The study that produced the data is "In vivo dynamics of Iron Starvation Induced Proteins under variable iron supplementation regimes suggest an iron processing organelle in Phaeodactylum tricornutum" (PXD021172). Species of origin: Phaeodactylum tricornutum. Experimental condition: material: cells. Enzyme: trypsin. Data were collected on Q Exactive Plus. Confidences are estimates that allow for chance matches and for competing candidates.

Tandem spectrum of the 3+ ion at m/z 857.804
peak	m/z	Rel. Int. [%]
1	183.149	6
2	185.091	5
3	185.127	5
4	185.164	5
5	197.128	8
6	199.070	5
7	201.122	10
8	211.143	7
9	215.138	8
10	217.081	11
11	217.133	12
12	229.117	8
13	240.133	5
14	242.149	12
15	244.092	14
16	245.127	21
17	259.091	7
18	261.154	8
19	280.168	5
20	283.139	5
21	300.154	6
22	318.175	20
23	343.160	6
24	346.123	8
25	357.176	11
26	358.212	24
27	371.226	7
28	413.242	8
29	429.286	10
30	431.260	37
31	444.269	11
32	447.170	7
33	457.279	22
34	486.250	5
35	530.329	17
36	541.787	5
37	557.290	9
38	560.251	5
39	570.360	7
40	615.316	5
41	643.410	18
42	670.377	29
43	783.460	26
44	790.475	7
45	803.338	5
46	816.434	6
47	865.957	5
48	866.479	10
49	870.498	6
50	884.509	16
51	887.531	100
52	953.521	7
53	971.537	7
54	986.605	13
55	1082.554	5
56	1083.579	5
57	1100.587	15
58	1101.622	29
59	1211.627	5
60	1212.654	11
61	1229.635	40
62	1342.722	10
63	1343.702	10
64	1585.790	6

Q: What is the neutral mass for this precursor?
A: Taking the proton mass 1.00728 off the m/z and then multiplying by 3 gives 2570.390 Da.

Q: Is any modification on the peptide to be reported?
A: No, nothing to report.

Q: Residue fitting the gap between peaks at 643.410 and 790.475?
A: The distance between the peaks is 147.065, which fits the residue mass of phenylalanine (F), 147.068.

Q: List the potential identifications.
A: KELDALLTSEELQDVPFLVLGNK
Conf.: 99%

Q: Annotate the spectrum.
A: 261.154 = y2 | 318.175 = y3 | 431.260 = y4 | 530.329 = y5 | 643.410 = y6 | 790.475 = y7 | 887.531 = y8 | 444.269 = y8^2 | 986.605 = y9 | 1101.622 = y10 | 371.226 = b3 | 486.250 = b4 | 557.290 = b5 | 670.377 = b6 | 783.460 = b7 | 884.509 = b8 | 971.537 = b9 | 1100.587 = b10 | 1229.635 = b11 | 615.316 = b11^2 | 1342.722 = b12 | 1585.790 = b14 | 870.498 = y8-NH3 | 1212.654 = y11-NH3 | 240.133 = b2-H2O | 953.521 = b9-H2O | 1082.554 = b10-H2O | 541.787 = b10-H2O^2 | 1211.627 = b11-H2O | 185.127 = int(AL) | 197.128 = int(VP) | 199.070 = int(SE-H2O) | 201.122 = int(LD-CO) | 215.138 = int(LT) | 217.081 = int(SE) | 217.133 = int(PF-CO) | 229.117 = int(LD) | 242.149 = int(LQ) | 244.092 = int(QD) | 245.127 = int(PF) | 259.091 = int(EE) | 300.154 = int(LDA) | 343.160 = int(QDV) | 346.123 = int(SEE) | 357.176 = int(LQD) | 358.212 = int(PFL) | 447.170 = int(TSEE) | 457.279 = int(VPFL) | 570.360 = int(PFLVL)

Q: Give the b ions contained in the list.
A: b3, b4, b5, b6, b7, b8, b9, b10, b11, b12 and b14.

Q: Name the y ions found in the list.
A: y2, y3, y4, y5, y6, y7, y8, y9 and y10.

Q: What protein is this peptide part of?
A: Uncharacterized protein (Sar1a, B7FXX2), residues 108 to 130.